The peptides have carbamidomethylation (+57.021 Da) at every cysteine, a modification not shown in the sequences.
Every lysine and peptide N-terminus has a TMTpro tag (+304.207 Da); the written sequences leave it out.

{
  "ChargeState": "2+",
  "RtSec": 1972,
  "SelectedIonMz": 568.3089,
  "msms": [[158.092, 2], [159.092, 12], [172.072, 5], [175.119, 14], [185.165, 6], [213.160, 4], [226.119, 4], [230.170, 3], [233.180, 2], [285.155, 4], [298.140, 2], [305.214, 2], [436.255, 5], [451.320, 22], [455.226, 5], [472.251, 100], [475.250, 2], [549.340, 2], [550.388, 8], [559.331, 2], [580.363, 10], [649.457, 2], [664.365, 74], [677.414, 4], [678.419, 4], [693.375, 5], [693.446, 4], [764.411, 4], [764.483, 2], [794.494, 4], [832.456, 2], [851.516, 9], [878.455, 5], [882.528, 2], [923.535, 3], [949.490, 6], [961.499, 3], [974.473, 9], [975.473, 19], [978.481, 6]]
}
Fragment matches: [(158.092, "y1-NH3"), (175.119, "y1"), (298.140, "int(PAE)"), (305.214, "cleaved tag"), (436.255, "b1"), (455.226, "y4-NH3"), (472.251, "y4"), (549.340, "b2"), (664.365, "b3"), (832.456, "b5"), (961.499, "b6")]
Match: MLDPAER (confidence 0.95)
Modifications: only the fixed ones | Formula: C42[13C]7H83N11[15N]2O15S | Calculated monoisotopic mass: 1134.6028 Da | Cleavages seen: 5 of 6 | From protein: Peripheral plasma membrane protein CASK (Cask, O70589) | Location: 258-264 | Protein's organism: Mus musculus | Observed mass: 1134.603 Da

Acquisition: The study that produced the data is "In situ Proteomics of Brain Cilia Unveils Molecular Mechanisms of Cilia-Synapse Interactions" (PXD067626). Species: Mus musculus. Recorded for this sample: extract: streptavidin-enriched biotinylated proteins; fraction: fraction 3. Enzyme used for proteolysis: trypsin. The data were collected using HCD fragmentation.